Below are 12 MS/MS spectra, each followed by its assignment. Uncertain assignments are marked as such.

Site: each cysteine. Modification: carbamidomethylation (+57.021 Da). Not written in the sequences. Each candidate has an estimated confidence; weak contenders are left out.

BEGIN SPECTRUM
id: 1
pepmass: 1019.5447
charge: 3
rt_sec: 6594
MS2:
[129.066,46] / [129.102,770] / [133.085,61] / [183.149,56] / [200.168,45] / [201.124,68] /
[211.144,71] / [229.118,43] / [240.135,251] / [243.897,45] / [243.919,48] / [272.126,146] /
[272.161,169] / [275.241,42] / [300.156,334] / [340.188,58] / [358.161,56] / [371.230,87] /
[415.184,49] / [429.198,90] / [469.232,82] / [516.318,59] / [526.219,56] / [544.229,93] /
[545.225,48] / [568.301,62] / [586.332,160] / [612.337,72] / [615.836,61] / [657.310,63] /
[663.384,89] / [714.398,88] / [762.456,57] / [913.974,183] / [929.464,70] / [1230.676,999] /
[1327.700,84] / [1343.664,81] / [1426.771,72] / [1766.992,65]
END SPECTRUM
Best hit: [Acetyl]-SGLEDIKNETVDLEKIPIEEVFQQLK
ID confidence: strong
Modifications: acetylation on the N-terminus
Matched intensity: 73%
Protein: ATPase 1, plasma membrane-type (AHA1, P20649)
What each peak is: 129.102 (y1-18) | 183.149 (int IP-28) | 201.124 (int TV) | 211.144 (int IP) | 229.118 (int DI) | 272.161 (a3) | 300.156 (b3) | 340.188 (int PIE) | 358.161 (int LED) | 371.230 (y3-17) | 415.184 (int GLED) | 429.198 (b4) | 469.232 (int PIEE) | 516.318 (y4) | 526.219 (b5-18) | 544.229 (b5) | 568.301 (int PIEEV) | 615.836 (y10^2) | 657.310 (b6) | 663.384 (y5) | 762.456 (y6) | 913.974 (b16^2) | 1230.676 (y10) | 1426.771 (y24-18^2)

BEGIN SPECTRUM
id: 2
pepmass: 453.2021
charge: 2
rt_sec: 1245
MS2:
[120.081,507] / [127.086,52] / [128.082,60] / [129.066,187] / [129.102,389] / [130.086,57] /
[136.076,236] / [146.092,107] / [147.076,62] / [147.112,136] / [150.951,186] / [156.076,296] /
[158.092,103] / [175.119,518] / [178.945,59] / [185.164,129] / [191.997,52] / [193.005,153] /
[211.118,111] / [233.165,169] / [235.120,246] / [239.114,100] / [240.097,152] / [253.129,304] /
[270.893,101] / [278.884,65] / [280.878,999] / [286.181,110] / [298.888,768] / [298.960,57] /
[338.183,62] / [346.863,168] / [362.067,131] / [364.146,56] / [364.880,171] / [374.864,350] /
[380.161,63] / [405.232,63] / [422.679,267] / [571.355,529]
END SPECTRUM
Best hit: no confident match

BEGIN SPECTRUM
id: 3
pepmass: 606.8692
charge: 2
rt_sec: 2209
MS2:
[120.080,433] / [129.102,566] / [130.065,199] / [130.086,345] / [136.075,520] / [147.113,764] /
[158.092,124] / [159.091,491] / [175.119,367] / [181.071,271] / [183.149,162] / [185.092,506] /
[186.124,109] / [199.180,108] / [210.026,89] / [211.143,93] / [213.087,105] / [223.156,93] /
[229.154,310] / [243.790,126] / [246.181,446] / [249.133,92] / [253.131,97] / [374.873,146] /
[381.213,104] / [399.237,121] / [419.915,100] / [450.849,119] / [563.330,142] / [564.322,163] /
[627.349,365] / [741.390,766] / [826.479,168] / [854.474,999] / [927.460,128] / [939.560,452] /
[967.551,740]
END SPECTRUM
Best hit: RIELDNLLVK
ID confidence: strong
Modifications: none
Matched intensity: 55%
What each peak is: 129.102 (y1-18) | 130.086 (y1-17) | 147.113 (y1) | 229.154 (y2-17) | 246.181 (y2) | 399.237 (b3) | 627.349 (b5) | 741.390 (b6) | 826.479 (a7) | 854.474 (b7) | 939.560 (a8) | 967.551 (b8)

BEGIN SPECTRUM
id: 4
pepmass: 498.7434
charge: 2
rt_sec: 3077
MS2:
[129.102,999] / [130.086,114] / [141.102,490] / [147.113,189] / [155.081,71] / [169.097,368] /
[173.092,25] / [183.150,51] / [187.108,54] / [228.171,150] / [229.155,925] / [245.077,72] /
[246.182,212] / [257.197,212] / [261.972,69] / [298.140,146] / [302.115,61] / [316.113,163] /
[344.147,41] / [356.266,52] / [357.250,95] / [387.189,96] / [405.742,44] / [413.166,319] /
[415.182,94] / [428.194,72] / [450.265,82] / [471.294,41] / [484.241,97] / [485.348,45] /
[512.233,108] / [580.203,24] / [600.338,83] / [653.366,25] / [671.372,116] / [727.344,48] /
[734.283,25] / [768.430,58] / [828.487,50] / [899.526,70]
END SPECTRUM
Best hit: no confident match

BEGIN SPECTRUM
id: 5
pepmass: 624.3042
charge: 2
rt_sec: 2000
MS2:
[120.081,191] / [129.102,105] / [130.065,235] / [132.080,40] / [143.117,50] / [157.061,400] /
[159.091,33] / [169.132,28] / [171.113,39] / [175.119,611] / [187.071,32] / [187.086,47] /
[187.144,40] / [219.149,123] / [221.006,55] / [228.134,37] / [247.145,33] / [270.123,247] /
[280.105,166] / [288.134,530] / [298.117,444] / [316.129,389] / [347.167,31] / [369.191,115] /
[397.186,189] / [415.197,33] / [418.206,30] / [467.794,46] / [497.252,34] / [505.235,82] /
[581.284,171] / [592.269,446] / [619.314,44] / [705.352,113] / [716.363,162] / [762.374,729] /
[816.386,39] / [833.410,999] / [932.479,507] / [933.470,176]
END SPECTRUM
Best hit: unidentified

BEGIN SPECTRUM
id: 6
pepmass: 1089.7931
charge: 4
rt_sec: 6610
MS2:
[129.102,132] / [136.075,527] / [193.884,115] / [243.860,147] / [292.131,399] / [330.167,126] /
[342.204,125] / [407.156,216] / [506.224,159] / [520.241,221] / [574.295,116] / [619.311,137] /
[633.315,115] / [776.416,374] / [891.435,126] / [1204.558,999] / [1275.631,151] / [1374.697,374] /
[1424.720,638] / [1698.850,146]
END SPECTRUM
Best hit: VDYQLIDITEDGFVSLLTDSGGTKDDLKLPTDDGLTAQMR
ID confidence: weak
What each peak is: 136.075 (immonium Y) | 292.131 (int YQ) | 330.167 (int DIT) | 342.204 (int LID) | 407.156 (int DYQ) | 506.224 (b4) | 520.241 (int DYQL) | 619.311 (b5) | 776.416 (y7) | 891.435 (y8) | 1204.558 (y11) | 1275.631 (b24-18^2) | 1374.697 (y26^2) | 1698.850 (y32^2)

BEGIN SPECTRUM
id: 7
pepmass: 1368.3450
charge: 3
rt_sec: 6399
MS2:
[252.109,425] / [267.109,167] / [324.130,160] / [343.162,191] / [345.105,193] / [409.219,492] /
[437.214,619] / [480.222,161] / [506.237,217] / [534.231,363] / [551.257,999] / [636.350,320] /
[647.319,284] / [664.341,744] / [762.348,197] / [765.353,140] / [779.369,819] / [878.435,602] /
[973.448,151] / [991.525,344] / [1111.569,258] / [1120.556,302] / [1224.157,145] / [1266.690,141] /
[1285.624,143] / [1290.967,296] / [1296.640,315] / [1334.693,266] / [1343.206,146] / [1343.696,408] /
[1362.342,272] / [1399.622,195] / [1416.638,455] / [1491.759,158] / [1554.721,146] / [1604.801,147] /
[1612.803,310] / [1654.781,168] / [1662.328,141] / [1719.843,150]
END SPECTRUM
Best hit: none found

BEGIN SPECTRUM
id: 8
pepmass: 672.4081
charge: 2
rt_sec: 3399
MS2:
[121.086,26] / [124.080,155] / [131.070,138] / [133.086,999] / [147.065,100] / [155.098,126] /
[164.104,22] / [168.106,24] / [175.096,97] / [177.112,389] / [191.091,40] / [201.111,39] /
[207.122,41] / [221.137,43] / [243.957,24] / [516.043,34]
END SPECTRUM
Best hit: unassigned

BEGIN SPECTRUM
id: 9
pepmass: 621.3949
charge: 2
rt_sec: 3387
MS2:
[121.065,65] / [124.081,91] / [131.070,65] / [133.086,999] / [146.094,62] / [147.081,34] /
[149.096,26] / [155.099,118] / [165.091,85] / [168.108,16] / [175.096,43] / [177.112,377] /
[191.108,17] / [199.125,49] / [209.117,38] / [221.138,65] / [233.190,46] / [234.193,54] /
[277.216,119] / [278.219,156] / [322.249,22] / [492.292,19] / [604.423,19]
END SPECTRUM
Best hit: unknown

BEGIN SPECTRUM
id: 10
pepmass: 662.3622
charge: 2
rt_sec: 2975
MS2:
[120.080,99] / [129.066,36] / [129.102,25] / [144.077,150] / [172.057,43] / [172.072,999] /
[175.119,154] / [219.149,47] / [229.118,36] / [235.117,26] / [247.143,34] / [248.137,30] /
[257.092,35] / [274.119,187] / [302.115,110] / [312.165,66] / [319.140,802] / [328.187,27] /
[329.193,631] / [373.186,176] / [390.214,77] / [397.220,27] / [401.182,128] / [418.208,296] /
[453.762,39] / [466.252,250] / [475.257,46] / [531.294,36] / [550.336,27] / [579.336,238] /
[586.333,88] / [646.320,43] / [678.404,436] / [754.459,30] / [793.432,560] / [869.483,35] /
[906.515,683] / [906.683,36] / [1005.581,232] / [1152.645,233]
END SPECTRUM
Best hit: none found

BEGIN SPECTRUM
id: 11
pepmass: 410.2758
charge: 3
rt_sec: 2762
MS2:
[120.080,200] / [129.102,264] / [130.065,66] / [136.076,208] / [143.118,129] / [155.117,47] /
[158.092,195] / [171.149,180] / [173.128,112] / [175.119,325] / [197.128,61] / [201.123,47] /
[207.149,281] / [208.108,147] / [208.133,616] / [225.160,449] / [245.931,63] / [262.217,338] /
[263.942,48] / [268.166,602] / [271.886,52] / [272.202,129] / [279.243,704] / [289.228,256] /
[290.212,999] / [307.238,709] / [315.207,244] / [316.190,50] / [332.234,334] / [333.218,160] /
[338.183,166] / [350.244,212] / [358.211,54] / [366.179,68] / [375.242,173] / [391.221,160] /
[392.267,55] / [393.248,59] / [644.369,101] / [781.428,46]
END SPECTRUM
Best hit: no reliable match

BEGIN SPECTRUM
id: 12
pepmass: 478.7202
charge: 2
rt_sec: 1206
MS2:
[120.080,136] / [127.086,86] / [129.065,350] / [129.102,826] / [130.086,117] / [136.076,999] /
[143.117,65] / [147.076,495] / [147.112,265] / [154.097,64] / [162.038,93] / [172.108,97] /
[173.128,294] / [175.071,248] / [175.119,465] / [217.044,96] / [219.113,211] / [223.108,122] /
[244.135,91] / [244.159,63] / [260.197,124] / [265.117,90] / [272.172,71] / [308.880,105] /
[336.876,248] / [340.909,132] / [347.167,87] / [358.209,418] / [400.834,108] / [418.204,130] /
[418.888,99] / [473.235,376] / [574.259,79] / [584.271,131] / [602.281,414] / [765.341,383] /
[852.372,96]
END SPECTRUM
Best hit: no confident match

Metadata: Taxonomy: Arabidopsis thaliana. Enzymatic digestion was performed using trypsin. Instrument: Q Exactive (fragmentation by HCD).